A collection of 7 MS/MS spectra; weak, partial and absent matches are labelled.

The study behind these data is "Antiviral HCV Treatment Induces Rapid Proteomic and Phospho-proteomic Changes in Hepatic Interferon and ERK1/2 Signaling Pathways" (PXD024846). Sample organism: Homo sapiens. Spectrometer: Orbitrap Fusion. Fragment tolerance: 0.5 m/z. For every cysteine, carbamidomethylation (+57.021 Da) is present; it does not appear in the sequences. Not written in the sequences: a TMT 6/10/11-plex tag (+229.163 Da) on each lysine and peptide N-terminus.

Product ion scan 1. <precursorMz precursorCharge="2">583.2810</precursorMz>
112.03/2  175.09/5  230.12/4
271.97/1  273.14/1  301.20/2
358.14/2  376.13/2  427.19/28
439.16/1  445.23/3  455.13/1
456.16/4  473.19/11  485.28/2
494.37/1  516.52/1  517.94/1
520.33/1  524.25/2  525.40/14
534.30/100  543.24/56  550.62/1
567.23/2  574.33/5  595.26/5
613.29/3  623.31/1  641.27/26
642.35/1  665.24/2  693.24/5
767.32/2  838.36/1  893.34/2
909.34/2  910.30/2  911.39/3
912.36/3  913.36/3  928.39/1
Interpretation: AGS(+79.97)PAPSNR
ID confidence: secure
Fragment matches:
112.03/2 [unassigned]  175.09/5 [y1]  230.12/4 [unassigned]
271.97/1 [unassigned]  273.14/1 [unassigned]  301.20/2 [b1]
358.14/2 [unassigned]  376.13/2 [y3]  427.19/28 [b3-98]
439.16/1 [unassigned]  445.23/3 [unassigned]  455.13/1 [unassigned]
456.16/4 [y4-17]  473.19/11 [y4]  485.28/2 [unassigned]
494.37/1 [unassigned]  516.52/1 [unassigned]  517.94/1 [unassigned]
520.33/1 [unassigned]  524.25/2 [b4-98]  525.40/14 [b3]
534.30/100 [precursor-98^2]  543.24/56 [unassigned]  550.62/1 [unassigned]
567.23/2 [unassigned]  574.33/5 [precursor-18^2]  595.26/5 [b5-98]
613.29/3 [unassigned]  623.31/1 [unassigned]  641.27/26 [y6]
642.35/1 [y6+i]  665.24/2 [a5]  693.24/5 [b5]
767.32/2 [y8-98]  838.36/1 [unassigned]  893.34/2 [b8-98]
909.34/2 [unassigned]  910.30/2 [unassigned]  911.39/3 [unassigned]
912.36/3 [unassigned]  913.36/3 [unassigned]  928.39/1 [unassigned]

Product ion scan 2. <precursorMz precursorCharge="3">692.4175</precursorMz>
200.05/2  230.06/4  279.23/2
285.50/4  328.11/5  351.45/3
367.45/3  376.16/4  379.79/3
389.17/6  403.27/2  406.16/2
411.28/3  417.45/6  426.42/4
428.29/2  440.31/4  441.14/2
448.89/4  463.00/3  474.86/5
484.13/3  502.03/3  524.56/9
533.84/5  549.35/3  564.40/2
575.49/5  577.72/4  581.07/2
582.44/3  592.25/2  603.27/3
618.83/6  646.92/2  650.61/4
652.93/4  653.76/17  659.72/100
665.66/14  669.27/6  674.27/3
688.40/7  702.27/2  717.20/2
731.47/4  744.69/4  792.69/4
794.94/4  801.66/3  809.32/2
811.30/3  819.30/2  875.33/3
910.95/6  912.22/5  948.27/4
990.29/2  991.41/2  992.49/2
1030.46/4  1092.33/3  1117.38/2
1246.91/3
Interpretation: LAVRPLS(+79.97)VQAEILK
ID confidence: secure
Fragment matches:
200.05/2 [unassigned]  230.06/4 [unassigned]  279.23/2 [unassigned]
285.50/4 [unassigned]  328.11/5 [unassigned]  351.45/3 [unassigned]
367.45/3 [unassigned]  376.16/4 [y1]  379.79/3 [unassigned]
389.17/6 [unassigned]  403.27/2 [unassigned]  406.16/2 [unassigned]
411.28/3 [unassigned]  417.45/6 [unassigned]  426.42/4 [unassigned]
428.29/2 [unassigned]  440.31/4 [unassigned]  441.14/2 [unassigned]
448.89/4 [unassigned]  463.00/3 [unassigned]  474.86/5 [b7-98^2]
484.13/3 [unassigned]  502.03/3 [unassigned]  524.56/9 [b8-98^2]
533.84/5 [unassigned]  549.35/3 [unassigned]  564.40/2 [unassigned]
575.49/5 [unassigned]  577.72/4 [unassigned]  581.07/2 [unassigned]
582.44/3 [unassigned]  592.25/2 [unassigned]  603.27/3 [unassigned]
618.83/6 [unassigned]  646.92/2 [unassigned]  650.61/4 [unassigned]
652.93/4 [unassigned]  653.76/17 [unassigned]  659.72/100 [precursor-98^3]
665.66/14 [unassigned]  669.27/6 [unassigned]  674.27/3 [unassigned]
688.40/7 [b11-98^2]  702.27/2 [unassigned]  717.20/2 [unassigned]
731.47/4 [y4]  744.69/4 [unassigned]  792.69/4 [unassigned]
794.94/4 [unassigned]  801.66/3 [b13-98^2]  809.32/2 [unassigned]
811.30/3 [unassigned]  819.30/2 [unassigned]  875.33/3 [unassigned]
910.95/6 [unassigned]  912.22/5 [unassigned]  948.27/4 [unassigned]
990.29/2 [unassigned]  991.41/2 [unassigned]  992.49/2 [unassigned]
1030.46/4 [unassigned]  1092.33/3 [unassigned]  1117.38/2 [unassigned]
1246.91/3 [b10-98]

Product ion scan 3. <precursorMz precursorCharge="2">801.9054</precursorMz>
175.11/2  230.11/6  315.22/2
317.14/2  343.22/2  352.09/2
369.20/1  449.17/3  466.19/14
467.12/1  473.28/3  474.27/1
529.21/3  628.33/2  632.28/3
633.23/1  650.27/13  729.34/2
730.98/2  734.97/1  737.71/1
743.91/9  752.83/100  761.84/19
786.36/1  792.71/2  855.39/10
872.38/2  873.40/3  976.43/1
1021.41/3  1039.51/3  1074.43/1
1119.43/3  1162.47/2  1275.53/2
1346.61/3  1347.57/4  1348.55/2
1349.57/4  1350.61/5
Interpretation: LGEVTGS(+79.97)PSPPPR
ID confidence: favoured
Competing matches: LGEVTGSPS(+79.97)PPPR, outside chance
Fragment matches for the first candidate:
175.11/2 [y1]  230.11/6 [unassigned]  315.22/2 [a1]
317.14/2 [unassigned]  343.22/2 [b1]  352.09/2 [unassigned]
369.20/1 [y3]  449.17/3 [y4-17]  466.19/14 [y4]
467.12/1 [y4+i]  473.28/3 [unassigned]  474.27/1 [unassigned]
529.21/3 [b3]  628.33/2 [b4]  632.28/3 [y6-18]
633.23/1 [unassigned]  650.27/13 [y6]  729.34/2 [b5]
730.98/2 [unassigned]  734.97/1 [unassigned]  737.71/1 [unassigned]
743.91/9 [unassigned]  752.83/100 [precursor-98^2]  761.84/19 [unassigned]
786.36/1 [b6]  792.71/2 [precursor-18^2]  855.39/10 [b7-98]
872.38/2 [unassigned]  873.40/3 [unassigned]  976.43/1 [y10-98]
1021.41/3 [unassigned]  1039.51/3 [b9-98]  1074.43/1 [unassigned]
1119.43/3 [b9-18]  1162.47/2 [y12-98]  1275.53/2 [unassigned]
1346.61/3 [unassigned]  1347.57/4 [unassigned]  1348.55/2 [unassigned]
1349.57/4 [unassigned]  1350.61/5 [unassigned]

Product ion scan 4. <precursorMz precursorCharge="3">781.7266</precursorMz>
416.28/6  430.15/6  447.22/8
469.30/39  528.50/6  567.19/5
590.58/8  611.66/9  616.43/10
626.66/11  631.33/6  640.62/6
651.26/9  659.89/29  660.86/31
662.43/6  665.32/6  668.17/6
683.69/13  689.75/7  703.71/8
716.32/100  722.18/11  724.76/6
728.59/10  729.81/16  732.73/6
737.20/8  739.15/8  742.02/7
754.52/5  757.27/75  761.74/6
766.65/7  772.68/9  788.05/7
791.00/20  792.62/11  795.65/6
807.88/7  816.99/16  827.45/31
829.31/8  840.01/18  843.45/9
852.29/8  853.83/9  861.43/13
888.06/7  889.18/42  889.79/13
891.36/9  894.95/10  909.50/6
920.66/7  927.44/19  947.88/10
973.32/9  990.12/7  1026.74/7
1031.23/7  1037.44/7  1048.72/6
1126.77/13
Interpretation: AVS(+79.97)PPPS(+79.97)PRAS(+79.97)PVAALK
ID confidence: secure
Fragment matches:
416.28/6 [unassigned]  430.15/6 [unassigned]  447.22/8 [unassigned]
469.30/39 [b3-98]  528.50/6 [unassigned]  567.19/5 [b3]
590.58/8 [unassigned]  611.66/9 [y9^2]  616.43/10 [unassigned]
626.66/11 [b10-98^2]  631.33/6 [unassigned]  640.62/6 [unassigned]
651.26/9 [unassigned]  659.89/29 [y10^2]  660.86/31 [unassigned]
662.43/6 [unassigned]  665.32/6 [unassigned]  668.17/6 [unassigned]
683.69/13 [unassigned]  689.75/7 [unassigned]  703.71/8 [unassigned]
716.32/100 [unassigned]  722.18/11 [unassigned]  724.76/6 [unassigned]
728.59/10 [unassigned]  729.81/16 [unassigned]  732.73/6 [unassigned]
737.20/8 [unassigned]  739.15/8 [unassigned]  742.02/7 [unassigned]
754.52/5 [unassigned]  757.27/75 [unassigned]  761.74/6 [unassigned]
766.65/7 [unassigned]  772.68/9 [unassigned]  788.05/7 [unassigned]
791.00/20 [unassigned]  792.62/11 [unassigned]  795.65/6 [unassigned]
807.88/7 [unassigned]  816.99/16 [unassigned]  827.45/31 [y6]
829.31/8 [unassigned]  840.01/18 [unassigned]  843.45/9 [b14-98^2]
852.29/8 [unassigned]  853.83/9 [unassigned]  861.43/13 [unassigned]
888.06/7 [unassigned]  889.18/42 [y14^2]  889.79/13 [unassigned]
891.36/9 [unassigned]  894.95/10 [unassigned]  909.50/6 [unassigned]
920.66/7 [unassigned]  927.44/19 [b7-98]  947.88/10 [unassigned]
973.32/9 [y16-98^2]  990.12/7 [unassigned]  1026.74/7 [unassigned]
1031.23/7 [unassigned]  1037.44/7 [unassigned]  1048.72/6 [unassigned]
1126.77/13 [unassigned]

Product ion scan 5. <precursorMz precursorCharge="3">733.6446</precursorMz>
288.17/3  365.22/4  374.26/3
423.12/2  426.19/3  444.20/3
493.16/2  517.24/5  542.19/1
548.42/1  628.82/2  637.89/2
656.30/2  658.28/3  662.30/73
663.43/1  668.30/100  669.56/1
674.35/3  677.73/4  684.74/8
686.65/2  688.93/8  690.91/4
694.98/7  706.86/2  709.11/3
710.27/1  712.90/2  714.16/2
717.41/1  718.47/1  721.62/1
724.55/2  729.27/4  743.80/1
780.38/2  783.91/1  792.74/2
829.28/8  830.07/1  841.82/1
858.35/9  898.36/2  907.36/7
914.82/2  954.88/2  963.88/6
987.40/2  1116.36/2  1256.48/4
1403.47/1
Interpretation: TGEPDEEEGT(+79.97)FRSS(+79.97)IR
ID confidence: favoured
Competing matches: TGEPDEEEGT(+79.97)FRS(+79.97)SIR, outside chance
Fragment matches for the first candidate:
288.17/3 [y2]  365.22/4 [unassigned]  374.26/3 [y6-98^2]
423.12/2 [unassigned]  426.19/3 [unassigned]  444.20/3 [y4-98]
493.16/2 [unassigned]  517.24/5 [b3]  542.19/1 [unassigned]
548.42/1 [unassigned]  628.82/2 [b10-98^2]  637.89/2 [unassigned]
656.30/2 [unassigned]  658.28/3 [unassigned]  662.30/73 [y10-18^2]
663.43/1 [unassigned]  668.30/100 [unassigned]  669.56/1 [unassigned]
674.35/3 [unassigned]  677.73/4 [b10^2]  684.74/8 [unassigned]
686.65/2 [unassigned]  688.93/8 [unassigned]  690.91/4 [unassigned]
694.98/7 [unassigned]  706.86/2 [unassigned]  709.11/3 [unassigned]
710.27/1 [unassigned]  712.90/2 [unassigned]  714.16/2 [unassigned]
717.41/1 [unassigned]  718.47/1 [unassigned]  721.62/1 [unassigned]
724.55/2 [unassigned]  729.27/4 [b5]  743.80/1 [unassigned]
780.38/2 [b12-98^2]  783.91/1 [unassigned]  792.74/2 [unassigned]
829.28/8 [b12^2]  830.07/1 [unassigned]  841.82/1 [unassigned]
858.35/9 [b6]  898.36/2 [unassigned]  907.36/7 [b14-98^2]
914.82/2 [unassigned]  954.88/2 [unassigned]  963.88/6 [b15-98^2]
987.40/2 [b7]  1116.36/2 [b8]  1256.48/4 [b10-98]
1403.47/1 [unassigned]

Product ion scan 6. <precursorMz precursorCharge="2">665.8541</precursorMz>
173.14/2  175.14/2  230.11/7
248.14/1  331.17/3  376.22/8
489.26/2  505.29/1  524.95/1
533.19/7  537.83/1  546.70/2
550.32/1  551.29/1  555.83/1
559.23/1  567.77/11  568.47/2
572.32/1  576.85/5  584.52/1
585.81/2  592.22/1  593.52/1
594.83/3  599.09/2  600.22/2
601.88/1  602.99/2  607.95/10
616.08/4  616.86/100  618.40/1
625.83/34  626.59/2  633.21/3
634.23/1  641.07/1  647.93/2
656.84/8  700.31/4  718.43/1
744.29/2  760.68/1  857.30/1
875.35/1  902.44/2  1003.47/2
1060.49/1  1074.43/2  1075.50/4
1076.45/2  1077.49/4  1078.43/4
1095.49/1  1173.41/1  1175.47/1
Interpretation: TSDT(+79.97)QIK
ID confidence: probable
Competing matches: TS(+79.97)DTQIK, outside chance
Fragment matches for the first candidate:
173.14/2 [unassigned]  175.14/2 [unassigned]  230.11/7 [unassigned]
248.14/1 [unassigned]  331.17/3 [b1]  376.22/8 [y1]
489.26/2 [y2]  505.29/1 [unassigned]  524.95/1 [unassigned]
533.19/7 [b3]  537.83/1 [unassigned]  546.70/2 [unassigned]
550.32/1 [unassigned]  551.29/1 [unassigned]  555.83/1 [unassigned]
559.23/1 [unassigned]  567.77/11 [unassigned]  568.47/2 [unassigned]
572.32/1 [unassigned]  576.85/5 [unassigned]  584.52/1 [unassigned]
585.81/2 [unassigned]  592.22/1 [unassigned]  593.52/1 [unassigned]
594.83/3 [unassigned]  599.09/2 [unassigned]  600.22/2 [unassigned]
601.88/1 [unassigned]  602.99/2 [unassigned]  607.95/10 [unassigned]
616.08/4 [b4-98]  616.86/100 [precursor-98^2]  618.40/1 [unassigned]
625.83/34 [unassigned]  626.59/2 [unassigned]  633.21/3 [unassigned]
634.23/1 [unassigned]  641.07/1 [unassigned]  647.93/2 [unassigned]
656.84/8 [precursor-18^2]  700.31/4 [y4-98]  718.43/1 [unassigned]
744.29/2 [b5-98]  760.68/1 [unassigned]  857.30/1 [unassigned]
875.35/1 [unassigned]  902.44/2 [y6-98]  1003.47/2 [unassigned]
1060.49/1 [unassigned]  1074.43/2 [unassigned]  1075.50/4 [unassigned]
1076.45/2 [unassigned]  1077.49/4 [unassigned]  1078.43/4 [unassigned]
1095.49/1 [unassigned]  1173.41/1 [unassigned]  1175.47/1 [unassigned]

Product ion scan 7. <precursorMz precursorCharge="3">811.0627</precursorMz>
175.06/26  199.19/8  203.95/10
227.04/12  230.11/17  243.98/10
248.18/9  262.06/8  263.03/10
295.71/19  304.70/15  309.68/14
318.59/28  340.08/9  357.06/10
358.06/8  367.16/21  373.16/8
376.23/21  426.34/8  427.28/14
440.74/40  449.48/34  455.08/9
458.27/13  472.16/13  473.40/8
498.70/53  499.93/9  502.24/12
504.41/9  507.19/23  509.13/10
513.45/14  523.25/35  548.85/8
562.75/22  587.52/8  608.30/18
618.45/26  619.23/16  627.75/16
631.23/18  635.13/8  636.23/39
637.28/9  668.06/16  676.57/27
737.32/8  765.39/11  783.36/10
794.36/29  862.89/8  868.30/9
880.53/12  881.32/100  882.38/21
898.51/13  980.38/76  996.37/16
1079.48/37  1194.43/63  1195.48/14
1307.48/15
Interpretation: HSS(+79.97)IFDQLDVVSYEEVVR
ID confidence: uncertain
Competing matches: HS(+79.97)SIFDQLDVVSYEEVVR, outside chance
Fragment matches for the first candidate:
175.06/26 [y1]  199.19/8 [unassigned]  203.95/10 [unassigned]
227.04/12 [unassigned]  230.11/17 [unassigned]  243.98/10 [unassigned]
248.18/9 [unassigned]  262.06/8 [b3-98^2]  263.03/10 [unassigned]
295.71/19 [unassigned]  304.70/15 [unassigned]  309.68/14 [unassigned]
318.59/28 [b4-98^2]  340.08/9 [unassigned]  357.06/10 [unassigned]
358.06/8 [unassigned]  367.16/21 [b1]  373.16/8 [y3]
376.23/21 [unassigned]  426.34/8 [unassigned]  427.28/14 [unassigned]
440.74/40 [unassigned]  449.48/34 [b6-98^2]  455.08/9 [unassigned]
458.27/13 [unassigned]  472.16/13 [unassigned]  473.40/8 [unassigned]
498.70/53 [b6^2]  499.93/9 [unassigned]  502.24/12 [y4]
504.41/9 [unassigned]  507.19/23 [unassigned]  509.13/10 [unassigned]
513.45/14 [unassigned]  523.25/35 [b3-98]  548.85/8 [unassigned]
562.75/22 [b7^2]  587.52/8 [unassigned]  608.30/18 [unassigned]
618.45/26 [unassigned]  619.23/16 [unassigned]  627.75/16 [b9-98^2]
631.23/18 [y5]  635.13/8 [unassigned]  636.23/39 [b4-98]
637.28/9 [b4-98+i]  668.06/16 [unassigned]  676.57/27 [unassigned]
737.32/8 [unassigned]  765.39/11 [unassigned]  783.36/10 [b5-98]
794.36/29 [y6]  862.89/8 [unassigned]  868.30/9 [unassigned]
880.53/12 [unassigned]  881.32/100 [y7 or b5]  882.38/21 [unassigned]
898.51/13 [unassigned]  980.38/76 [y8]  996.37/16 [b6]
1079.48/37 [y9 or b16^2]  1194.43/63 [y10]  1195.48/14 [y10+i]
1307.48/15 [y11]